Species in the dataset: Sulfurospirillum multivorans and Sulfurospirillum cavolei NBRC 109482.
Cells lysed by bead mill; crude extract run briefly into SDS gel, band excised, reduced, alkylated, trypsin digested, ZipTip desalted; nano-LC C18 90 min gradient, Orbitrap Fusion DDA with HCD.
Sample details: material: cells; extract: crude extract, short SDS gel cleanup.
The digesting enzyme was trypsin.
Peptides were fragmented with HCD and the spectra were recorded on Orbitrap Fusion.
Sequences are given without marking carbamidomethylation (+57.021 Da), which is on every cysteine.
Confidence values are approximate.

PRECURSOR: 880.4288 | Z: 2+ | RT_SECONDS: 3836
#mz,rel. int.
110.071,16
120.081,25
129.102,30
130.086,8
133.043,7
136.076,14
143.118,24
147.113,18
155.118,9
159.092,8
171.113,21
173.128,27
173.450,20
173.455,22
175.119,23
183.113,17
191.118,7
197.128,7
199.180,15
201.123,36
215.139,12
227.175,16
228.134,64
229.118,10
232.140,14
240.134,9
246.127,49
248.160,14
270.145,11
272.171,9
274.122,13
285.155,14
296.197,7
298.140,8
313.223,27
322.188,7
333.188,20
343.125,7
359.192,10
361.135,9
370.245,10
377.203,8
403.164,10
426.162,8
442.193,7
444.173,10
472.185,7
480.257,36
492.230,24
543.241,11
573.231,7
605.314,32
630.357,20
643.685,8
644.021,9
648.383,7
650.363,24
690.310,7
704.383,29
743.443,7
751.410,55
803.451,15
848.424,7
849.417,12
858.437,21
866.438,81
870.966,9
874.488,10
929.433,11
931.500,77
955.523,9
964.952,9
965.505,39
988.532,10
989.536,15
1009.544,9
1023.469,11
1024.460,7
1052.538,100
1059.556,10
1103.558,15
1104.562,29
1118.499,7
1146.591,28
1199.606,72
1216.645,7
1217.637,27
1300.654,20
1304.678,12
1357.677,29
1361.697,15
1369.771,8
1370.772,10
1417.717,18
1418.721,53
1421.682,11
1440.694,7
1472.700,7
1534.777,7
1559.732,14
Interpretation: VTSN(deam)GTFSVDTGIFTGR (confidence 99%)
Mods: deamidation on N4
Formula: C76H118N20O28
Monoisotopic mass: 1758.8424 Da
Share of listed intensity explained: 37%
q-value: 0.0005
From protein: Phosphoenolpyruvate carboxykinase (ATP) (pckA, A0AA86AKD5)
Taxon: Sulfurospirillum multivorans
Order taken from the database: V1-T2, G12-I13
Fragment assignments: 1052.538 y10, 866.438 y8, 1199.606 y11, 751.410 y7, 965.505 y9, 201.123 b2, 480.257 y4, 1357.677 y13, 173.128 a2, 120.081 Imm-F, 650.363 y6, 175.119 y1, 333.188 y3, 1300.654 y12, 183.113 b2-H2O, 232.140 y2, 1559.732 y15, 849.417 y8-NH3, 543.241 b6-H2O, 270.145 b3-H2O, 361.135 internal-TSN(deam)G, 690.310 b7-H2O, 848.424 y8-H2O, 1472.700 y14, 442.193 b5-H2O